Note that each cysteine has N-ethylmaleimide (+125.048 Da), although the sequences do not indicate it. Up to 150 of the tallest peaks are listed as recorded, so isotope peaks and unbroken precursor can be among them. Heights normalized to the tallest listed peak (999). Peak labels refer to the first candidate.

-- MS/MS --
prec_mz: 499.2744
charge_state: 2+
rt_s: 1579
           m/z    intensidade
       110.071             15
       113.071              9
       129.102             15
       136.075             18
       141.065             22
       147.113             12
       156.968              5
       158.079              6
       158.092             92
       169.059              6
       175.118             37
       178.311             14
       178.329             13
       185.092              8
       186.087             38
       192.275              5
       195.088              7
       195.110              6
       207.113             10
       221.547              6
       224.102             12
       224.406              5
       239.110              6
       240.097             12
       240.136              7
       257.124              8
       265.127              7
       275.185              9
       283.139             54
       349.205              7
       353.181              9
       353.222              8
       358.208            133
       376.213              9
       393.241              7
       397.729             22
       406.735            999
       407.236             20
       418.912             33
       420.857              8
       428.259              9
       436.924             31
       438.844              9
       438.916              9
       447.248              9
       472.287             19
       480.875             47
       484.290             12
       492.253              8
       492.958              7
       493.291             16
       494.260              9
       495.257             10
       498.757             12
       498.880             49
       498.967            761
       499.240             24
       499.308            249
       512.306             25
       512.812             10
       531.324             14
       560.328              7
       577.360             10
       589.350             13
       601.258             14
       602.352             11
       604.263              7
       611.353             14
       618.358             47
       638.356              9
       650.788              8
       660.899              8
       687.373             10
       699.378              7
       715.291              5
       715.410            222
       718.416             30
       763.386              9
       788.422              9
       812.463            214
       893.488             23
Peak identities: y1 175.118, y5 531.324, y6 618.358, y7 715.410, y7(2+) 358.208, y8 812.463, y8(2+) 406.735, b2 186.087, b3 283.139, y7-18(2+) 349.205, y8-18(2+) 397.729, b2-17 169.059, b3-18 265.127, a2 158.092, internal-PS 185.092, internal-APPS 353.181, y8(2+) iso1 407.236
Candidates, best first:
- NAPPSAATLR (99%)
Measured neutral mass: 996.534 Da

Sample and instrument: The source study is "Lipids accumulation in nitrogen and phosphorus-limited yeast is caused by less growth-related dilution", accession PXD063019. The study covers Yarrowia lipolytica and Rhodotorula toruloides. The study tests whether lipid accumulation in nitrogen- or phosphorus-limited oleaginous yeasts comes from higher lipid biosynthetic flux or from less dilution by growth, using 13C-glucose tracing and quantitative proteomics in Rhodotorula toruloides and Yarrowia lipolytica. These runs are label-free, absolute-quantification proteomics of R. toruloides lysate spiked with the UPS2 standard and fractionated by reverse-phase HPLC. Sample details: strain: IFO0880; material: cells; method: label-free data-dependent acquisition, Orbitrap Fusion Lumos. Proteolytic enzyme: trypsin. Fragment ions were generated by HCD.